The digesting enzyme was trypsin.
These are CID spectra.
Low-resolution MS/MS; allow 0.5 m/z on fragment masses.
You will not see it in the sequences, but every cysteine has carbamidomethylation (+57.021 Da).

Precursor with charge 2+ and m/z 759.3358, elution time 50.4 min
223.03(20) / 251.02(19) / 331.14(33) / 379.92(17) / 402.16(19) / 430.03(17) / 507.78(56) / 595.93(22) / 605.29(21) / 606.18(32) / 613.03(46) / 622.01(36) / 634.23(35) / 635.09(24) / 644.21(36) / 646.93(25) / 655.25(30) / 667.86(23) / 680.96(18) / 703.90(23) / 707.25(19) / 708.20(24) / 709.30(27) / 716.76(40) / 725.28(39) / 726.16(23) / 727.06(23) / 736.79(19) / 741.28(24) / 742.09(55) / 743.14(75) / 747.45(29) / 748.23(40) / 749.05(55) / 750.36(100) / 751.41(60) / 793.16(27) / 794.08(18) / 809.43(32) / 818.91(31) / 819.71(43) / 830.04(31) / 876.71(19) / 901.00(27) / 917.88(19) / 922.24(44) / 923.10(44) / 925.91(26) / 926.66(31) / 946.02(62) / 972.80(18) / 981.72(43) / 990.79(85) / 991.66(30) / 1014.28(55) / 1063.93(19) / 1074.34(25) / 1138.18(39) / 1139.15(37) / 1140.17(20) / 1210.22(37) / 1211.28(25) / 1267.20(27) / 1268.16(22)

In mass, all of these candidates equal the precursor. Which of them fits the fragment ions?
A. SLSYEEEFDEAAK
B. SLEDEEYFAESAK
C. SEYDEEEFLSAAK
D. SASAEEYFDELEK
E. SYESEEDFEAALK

(E)

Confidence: almost certain, 99%
Ion assignments: 223.03 a2+, 251.02 b2+, 331.14 y3+, 379.92 b3+, 402.16 y4+, 595.93 b5+, 634.23 y11++, 725.28 b6+, 726.16 b6+ isotope, 750.36 p-H2O++, 793.16 y7+, 922.24 y8+, 1138.18 y10+, 1267.20 y11+, 1268.16 y11+ isotope